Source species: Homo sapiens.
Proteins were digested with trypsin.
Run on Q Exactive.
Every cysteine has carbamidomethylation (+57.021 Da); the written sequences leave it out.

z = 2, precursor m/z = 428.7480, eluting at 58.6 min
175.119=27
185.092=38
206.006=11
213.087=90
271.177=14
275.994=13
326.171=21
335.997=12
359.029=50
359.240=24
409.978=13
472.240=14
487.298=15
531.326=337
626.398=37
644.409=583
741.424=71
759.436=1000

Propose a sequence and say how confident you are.
PDLTAALR (0.99)

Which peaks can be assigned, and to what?
y1	175.12
a2	185.09
b2	213.09
y2-NH3	271.18
b3	326.17
y3	359.24
y5	531.33
y6-H2O	626.40
y6	644.41
y7-H2O	741.42
y7	759.44

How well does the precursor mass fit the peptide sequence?
The theoretical value, m/z 428.7480, yields a relative error of 0.0 ppm.

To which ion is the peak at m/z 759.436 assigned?
At m/z 759.436 the ion is y7, which denotes the last 7 residues (DLTAALR), charge 1+.